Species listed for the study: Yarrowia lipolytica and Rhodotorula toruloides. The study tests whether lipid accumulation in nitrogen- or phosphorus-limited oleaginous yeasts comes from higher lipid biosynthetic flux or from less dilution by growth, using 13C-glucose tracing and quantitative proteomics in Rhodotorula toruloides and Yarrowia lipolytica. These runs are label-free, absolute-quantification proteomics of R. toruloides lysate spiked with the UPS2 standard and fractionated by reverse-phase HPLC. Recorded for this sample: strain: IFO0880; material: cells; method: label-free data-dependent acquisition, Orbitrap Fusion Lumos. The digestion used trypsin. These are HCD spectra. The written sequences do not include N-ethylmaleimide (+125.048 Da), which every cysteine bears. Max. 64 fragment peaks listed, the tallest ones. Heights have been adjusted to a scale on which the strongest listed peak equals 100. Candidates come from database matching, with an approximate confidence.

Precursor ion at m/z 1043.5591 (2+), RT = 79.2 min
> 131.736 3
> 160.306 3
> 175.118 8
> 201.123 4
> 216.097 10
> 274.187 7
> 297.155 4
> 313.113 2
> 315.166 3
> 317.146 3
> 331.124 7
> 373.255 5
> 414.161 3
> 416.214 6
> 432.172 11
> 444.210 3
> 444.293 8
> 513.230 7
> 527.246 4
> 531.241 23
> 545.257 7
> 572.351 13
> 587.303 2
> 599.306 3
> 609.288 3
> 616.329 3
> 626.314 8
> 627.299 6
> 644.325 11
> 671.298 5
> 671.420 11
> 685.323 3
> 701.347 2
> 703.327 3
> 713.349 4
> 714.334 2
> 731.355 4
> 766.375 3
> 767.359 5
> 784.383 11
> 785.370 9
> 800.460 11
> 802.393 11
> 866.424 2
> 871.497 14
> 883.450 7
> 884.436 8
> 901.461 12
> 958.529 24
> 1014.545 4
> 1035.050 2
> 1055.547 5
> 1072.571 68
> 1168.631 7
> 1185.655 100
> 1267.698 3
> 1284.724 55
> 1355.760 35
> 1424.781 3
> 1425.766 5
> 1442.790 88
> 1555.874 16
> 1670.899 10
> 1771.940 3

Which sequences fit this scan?
VTNTDISAVINSAEVQAVVR
Assignment confidence: near certain

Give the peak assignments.
- 1185.655: y11
- 1442.790: y14
- 1072.571: y10
- 1284.724: y12
- 1355.760: y13
- 958.529: y9
- 531.241: b5
- 1555.874: y15
- 871.497: y8
- 572.351: y5
- 901.461: b9
- 800.460: y7
- 802.393: b8
- 432.172: int(TNTD)
- 644.325: b6
- 671.420: y6
- 784.383: b8-H2O
- 1670.899: y16
- 216.097: int(TN)
- 785.370: b8-NH3
- 444.293: y4
- 626.314: b6-H2O
- 884.436: b9-NH3
- 175.118: y1
- 513.230: b5-H2O
- 883.450: b9-H2O
- 274.187: y2
- 331.124: int(NTD)
- 1168.631: y11-NH3
- 627.299: b6-NH3
- 416.214: b4
- 373.255: y3
- 1425.766: y14-NH3
- 1055.547: y10-NH3
- 1014.545: b10
- 731.355: b7
- 713.349: b7-H2O
- 297.155: b3-H2O
- 201.123: b2
- 444.210: int(NTDI)
- 616.329: a6
- 315.166: b3
- 1267.698: y12-NH3
- 1424.781: y14-H2O
- 317.146: int(TNT)
- 1771.940: y17
- 313.113: int(NTD-H2O)
- 1035.050: parent-NH3^2
- 714.334: b7-NH3

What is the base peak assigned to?
m/z 1185.655 is y11: the last 11 residues (INSAEVQAVVR), charge 1+.

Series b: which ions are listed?
b2, b3, b4, b5, b6, b7, b8, b9 and b10.